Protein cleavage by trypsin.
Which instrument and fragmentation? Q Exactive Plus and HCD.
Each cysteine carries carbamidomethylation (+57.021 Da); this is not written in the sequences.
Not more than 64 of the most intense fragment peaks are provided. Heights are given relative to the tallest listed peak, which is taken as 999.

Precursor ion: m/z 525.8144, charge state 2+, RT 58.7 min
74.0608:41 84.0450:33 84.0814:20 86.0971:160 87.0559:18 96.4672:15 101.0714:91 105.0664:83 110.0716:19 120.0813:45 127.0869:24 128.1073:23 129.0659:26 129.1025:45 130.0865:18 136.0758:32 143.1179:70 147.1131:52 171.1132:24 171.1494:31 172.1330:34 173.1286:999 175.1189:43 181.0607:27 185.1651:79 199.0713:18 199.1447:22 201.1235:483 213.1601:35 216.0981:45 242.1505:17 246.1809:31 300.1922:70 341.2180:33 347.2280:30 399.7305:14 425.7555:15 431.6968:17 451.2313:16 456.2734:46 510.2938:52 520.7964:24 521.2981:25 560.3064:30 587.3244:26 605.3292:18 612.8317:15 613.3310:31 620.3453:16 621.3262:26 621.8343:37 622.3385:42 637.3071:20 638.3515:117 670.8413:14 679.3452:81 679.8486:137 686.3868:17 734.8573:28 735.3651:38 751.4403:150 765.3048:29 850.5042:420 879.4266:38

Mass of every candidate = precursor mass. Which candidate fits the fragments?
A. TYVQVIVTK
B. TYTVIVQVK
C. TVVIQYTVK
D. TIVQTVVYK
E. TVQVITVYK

(C)
Matches (b and y ions) = 2 for A, 2 for B, 10 for C, 1 for D and 5 for E.

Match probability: 99%
Peak assignments:
  74.0608 a1
  84.0450 Imm-Q-NH3
  84.0814 Imm-K-NH3
  86.0971 Imm-L/I
  101.0714 Imm-Q
  129.1025 y1-H2O
  130.0865 y1-NH3
  136.0758 Imm-Y
  147.1131 y1
  171.1494 int. VV-CO
  173.1286 a2
  185.1651 int. VI-CO
  199.1447 int. VV
  201.1235 b2
  213.1601 int. VI
  242.1505 int. IQ
  246.1809 y2
  300.1922 b3
  341.2180 int. VIQ
  347.2280 y3
  425.7555 y7++
  510.2938 y4
  620.3453 y5-H2O
  621.3262 y5-NH3
  638.3515 y5
  686.3868 b6-H2O
  751.4403 y6
  850.5042 y7